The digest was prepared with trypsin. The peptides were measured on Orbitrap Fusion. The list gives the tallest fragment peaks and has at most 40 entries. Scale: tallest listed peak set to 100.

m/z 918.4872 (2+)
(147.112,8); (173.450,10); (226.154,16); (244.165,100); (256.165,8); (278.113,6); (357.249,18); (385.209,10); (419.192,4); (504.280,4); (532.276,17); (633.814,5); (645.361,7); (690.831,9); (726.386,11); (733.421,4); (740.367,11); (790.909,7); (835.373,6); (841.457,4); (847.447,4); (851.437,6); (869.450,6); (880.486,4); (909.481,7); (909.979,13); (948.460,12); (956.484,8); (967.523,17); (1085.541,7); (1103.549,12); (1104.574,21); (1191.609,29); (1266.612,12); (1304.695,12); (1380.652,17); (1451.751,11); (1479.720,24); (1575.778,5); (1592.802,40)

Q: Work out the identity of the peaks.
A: {"147.11": "y1+", "226.15": "y2-H2O+", "244.17": "y2+", "256.17": "b3+", "278.11": "YN internal", "357.25": "y3+", "385.21": "b4+", "504.28": "a5+", "532.28": "b5+", "633.81": "b11++", "645.36": "b6+", "690.83": "b12++", "726.39": "y12++", "733.42": "y6+", "740.37": "b13++", "790.91": "y13++", "841.46": "a8+", "847.45": "y14++", "851.44": "b8-H2O+", "869.45": "b8+", "880.49": "y7+", "909.48": "parent-H2O++", "909.98": "parent-NH3++", "956.48": "b9+", "967.52": "y8+", "1085.54": "b10-H2O+", "1103.55": "b10+", "1104.57": "y9+", "1191.61": "y10+", "1266.61": "b11+", "1304.70": "y11+", "1380.65": "b12+", "1451.75": "y12+", "1479.72": "b13+", "1575.78": "b14-NH3+", "1592.80": "b14+"}

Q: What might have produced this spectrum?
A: AAIEFLSHSFYNVLPK, probability 0.99

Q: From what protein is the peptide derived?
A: Glucose-6-phosphate isomerase (pgi, A0ABV2FXC2, Enterocloster citroniae), residues 91 to 106 (not unique: other genes encoding it, 2).

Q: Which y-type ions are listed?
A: y1, y2, y3, y6, y7, y8, y9, y10, y11, y12, y13 and y14.

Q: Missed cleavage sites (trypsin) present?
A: No, none.

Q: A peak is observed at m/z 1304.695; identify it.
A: The peak at m/z 1304.695 comes from y11+, that is, the last 11 residues (LSHSFYNVLPK), charge 1+.